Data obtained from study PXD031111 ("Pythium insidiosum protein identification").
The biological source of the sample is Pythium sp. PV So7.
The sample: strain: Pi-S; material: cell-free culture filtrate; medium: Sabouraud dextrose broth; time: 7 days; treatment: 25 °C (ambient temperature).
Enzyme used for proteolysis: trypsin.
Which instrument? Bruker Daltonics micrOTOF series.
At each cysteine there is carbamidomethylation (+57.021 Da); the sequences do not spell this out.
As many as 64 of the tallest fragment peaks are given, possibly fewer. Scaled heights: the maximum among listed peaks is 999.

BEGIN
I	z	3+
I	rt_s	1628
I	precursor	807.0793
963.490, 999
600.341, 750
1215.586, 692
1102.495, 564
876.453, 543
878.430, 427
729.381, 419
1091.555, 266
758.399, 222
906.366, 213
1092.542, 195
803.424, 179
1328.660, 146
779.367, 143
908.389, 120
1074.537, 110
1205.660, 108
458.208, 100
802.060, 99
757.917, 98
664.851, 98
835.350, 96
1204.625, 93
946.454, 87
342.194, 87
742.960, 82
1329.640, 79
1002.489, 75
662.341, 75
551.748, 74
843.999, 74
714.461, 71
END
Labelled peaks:
m/z 600.341: y5
m/z 729.381: y6
m/z 876.453: y7
m/z 963.490: y8
m/z 1091.555: y9
m/z 1204.625: y10
m/z 835.350: b7
m/z 906.366: b8
m/z 1102.495: b10
m/z 1215.586: b11
m/z 1328.660: b12
m/z 946.454: y8-NH3
m/z 1074.537: y9-NH3
Ranking:
- YGWNDAQAPVIIQSFEPTNLR 90%
Modified residues: none
Elemental formula: C110H163N29O33
Theoretical neutral mass: 2418.1968 Da
Bond coverage: 9 of 20
Observed mass: 2418.216 Da